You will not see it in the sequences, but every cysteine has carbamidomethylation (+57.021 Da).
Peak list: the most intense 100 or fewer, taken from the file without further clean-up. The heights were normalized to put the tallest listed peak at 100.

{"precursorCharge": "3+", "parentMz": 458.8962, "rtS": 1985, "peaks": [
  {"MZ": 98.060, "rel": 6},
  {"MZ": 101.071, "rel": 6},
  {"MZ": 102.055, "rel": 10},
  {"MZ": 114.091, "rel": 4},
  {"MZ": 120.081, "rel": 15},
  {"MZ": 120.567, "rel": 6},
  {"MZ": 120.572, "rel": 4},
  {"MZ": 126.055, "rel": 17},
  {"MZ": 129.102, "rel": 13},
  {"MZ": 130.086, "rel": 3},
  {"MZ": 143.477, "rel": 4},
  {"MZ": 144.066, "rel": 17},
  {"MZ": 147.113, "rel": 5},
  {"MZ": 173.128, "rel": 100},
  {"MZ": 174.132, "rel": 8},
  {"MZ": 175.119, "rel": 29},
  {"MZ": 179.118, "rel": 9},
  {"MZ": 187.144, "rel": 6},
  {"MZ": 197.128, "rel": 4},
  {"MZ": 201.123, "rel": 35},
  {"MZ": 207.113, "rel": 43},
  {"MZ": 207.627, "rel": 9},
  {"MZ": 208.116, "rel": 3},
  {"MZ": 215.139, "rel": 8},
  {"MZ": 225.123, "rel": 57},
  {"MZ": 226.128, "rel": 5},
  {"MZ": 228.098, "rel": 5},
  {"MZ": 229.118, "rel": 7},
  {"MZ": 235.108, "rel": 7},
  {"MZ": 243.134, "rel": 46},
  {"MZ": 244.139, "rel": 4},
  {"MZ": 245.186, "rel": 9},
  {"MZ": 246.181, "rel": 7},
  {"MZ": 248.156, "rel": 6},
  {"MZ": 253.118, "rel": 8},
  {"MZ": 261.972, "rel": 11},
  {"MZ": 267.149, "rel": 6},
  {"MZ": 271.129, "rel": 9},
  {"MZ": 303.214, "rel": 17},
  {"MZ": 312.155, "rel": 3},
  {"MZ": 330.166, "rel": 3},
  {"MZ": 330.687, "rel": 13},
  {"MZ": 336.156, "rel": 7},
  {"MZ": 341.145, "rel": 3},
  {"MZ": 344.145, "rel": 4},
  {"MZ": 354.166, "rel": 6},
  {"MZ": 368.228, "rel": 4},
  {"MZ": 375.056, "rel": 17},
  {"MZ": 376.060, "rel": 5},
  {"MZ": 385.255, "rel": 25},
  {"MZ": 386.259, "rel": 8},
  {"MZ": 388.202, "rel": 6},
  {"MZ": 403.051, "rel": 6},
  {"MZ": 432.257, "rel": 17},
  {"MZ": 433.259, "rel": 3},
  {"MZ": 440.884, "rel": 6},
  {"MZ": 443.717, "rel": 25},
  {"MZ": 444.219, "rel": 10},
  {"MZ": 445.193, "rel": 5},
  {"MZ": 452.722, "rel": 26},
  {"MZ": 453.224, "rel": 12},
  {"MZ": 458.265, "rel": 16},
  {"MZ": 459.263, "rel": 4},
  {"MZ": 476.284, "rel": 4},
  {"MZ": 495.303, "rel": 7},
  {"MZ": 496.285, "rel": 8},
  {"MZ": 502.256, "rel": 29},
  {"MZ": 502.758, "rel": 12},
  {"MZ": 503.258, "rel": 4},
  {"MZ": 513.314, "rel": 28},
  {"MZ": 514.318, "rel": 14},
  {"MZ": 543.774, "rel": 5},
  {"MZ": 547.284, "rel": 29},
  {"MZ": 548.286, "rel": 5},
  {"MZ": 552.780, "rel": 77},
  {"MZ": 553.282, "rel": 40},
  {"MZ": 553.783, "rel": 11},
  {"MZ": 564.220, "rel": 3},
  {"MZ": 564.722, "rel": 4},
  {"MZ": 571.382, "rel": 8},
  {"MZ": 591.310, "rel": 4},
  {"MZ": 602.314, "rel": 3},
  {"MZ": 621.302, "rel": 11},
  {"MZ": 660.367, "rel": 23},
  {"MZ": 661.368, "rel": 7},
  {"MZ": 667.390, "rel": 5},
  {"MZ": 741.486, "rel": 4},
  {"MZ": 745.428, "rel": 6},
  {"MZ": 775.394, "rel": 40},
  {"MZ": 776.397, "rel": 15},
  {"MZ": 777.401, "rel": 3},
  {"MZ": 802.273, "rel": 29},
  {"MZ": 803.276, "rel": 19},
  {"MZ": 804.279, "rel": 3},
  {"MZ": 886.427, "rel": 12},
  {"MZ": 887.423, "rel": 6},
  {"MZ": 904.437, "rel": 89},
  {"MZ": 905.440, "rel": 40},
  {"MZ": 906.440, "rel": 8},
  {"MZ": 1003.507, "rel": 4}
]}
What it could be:
  [+42.0106]-EVTVEDLDEKR: 80%
Fragment assignments: immonium E (102.055) | a1 (144.066) | internal VT-28 (173.128) | internal VT-28 isotope (174.132) | y1 (175.119) | internal VT (201.123) | y3-18^2+ (207.627) | internal VE (229.118) | a2 (243.134) | a2 isotope (244.139) | b2-18 (253.118) | b2 (271.129) | y2 (303.214) | internal TVE-18 (312.155) | internal TVE (330.166) | y5^2+ (330.687) | internal VED (344.145) | b3-18 (354.166) | y6^2+ (388.202) | y3 (432.257) | y3 isotope (433.259) | y7-18^2+ (443.717) | y7-18^2+ isotope (444.219) | internal TVED (445.193) | y7^2+ (452.722) | y7^2+ isotope (453.224) | y8^2+ (502.256) | y8^2+ isotope (502.758) | y8^2+ 2nd isotope (503.258) | y9-18^2+ (543.774) | y4 (547.284) | y4 isotope (548.286) | y9^2+ (552.780) | y9^2+ isotope (553.282) | y9^2+ 2nd isotope (553.783) | y10^2+ (602.314) | y5 (660.367) | y5 isotope (661.368) | y6 (775.394) | y6 isotope (776.397) | y6 2nd isotope (777.401) | y7-18 (886.427) | y7-18 isotope (887.423) | y7 (904.437) | y7 isotope (905.440) | y7 2nd isotope (906.440) | y8 (1003.507)

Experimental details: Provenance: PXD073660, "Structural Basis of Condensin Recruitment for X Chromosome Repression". This sample is of Caenorhabditis elegans origin. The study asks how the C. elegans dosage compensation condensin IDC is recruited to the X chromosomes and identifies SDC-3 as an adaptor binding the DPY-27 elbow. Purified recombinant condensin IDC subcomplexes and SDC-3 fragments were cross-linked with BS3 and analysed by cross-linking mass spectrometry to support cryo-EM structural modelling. Sample details: treatment: BS3 cross-linking; dose: 0.5 mM BS3; extract: in-gel trypsin digest of cross-linked bands. Peptides were generated by digestion with trypsin. MS/MS acquired on Orbitrap Ascend.